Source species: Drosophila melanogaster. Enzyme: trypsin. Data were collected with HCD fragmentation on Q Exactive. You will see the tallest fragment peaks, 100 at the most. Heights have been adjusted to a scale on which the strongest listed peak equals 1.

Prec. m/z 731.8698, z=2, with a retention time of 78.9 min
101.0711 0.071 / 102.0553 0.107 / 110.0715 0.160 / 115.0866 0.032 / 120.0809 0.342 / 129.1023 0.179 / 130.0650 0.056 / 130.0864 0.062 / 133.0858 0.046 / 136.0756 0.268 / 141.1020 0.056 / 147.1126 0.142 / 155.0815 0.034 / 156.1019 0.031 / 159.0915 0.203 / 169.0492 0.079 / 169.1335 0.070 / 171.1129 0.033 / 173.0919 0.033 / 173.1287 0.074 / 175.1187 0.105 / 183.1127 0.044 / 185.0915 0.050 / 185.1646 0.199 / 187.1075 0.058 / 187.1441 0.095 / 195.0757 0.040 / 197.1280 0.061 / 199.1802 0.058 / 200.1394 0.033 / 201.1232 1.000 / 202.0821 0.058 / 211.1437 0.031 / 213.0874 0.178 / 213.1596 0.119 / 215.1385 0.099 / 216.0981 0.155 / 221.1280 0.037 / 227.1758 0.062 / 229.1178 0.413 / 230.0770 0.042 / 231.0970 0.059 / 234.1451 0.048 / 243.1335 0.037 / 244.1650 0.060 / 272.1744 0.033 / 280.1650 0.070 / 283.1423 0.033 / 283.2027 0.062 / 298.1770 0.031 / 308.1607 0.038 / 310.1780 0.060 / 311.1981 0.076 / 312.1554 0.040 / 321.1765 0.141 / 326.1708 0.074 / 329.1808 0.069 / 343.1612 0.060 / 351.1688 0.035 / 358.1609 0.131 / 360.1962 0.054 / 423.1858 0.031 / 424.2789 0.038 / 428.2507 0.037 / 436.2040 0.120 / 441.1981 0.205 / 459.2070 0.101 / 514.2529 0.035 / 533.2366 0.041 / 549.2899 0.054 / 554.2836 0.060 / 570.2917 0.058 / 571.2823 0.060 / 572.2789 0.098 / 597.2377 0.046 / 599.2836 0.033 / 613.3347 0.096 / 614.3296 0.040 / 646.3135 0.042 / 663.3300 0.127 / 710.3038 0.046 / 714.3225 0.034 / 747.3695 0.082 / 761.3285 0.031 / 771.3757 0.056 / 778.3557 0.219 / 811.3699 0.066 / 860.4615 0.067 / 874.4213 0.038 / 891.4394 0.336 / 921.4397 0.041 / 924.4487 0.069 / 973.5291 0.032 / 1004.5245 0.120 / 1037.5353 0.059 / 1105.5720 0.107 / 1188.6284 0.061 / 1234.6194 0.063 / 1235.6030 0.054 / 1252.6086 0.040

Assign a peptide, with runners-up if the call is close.
#1 DIETILDNLDSSK	99%

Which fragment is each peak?
  147.1126 y(1)
  234.1451 y(2)
  321.1765 y(3)
  436.2040 y(4)
  549.2899 y(5)
  663.3300 y(6)
  778.3557 y(7)
  891.4394 y(8)
  1004.5245 y(9)
  1105.5720 y(10)
  1234.6194 y(11)
  229.1178 b(2)
  358.1609 b(3)
  459.2070 b(4)
  129.1023 y(1)-H2O
  130.0864 y(1)-NH3
  761.3285 y(7)-NH3
  874.4213 y(8)-NH3
  441.1981 b(4)-H2O
  554.2836 b(5)-H2O
  201.1232 a(2)
  343.1612 int(LDN)
  102.0553 immonium E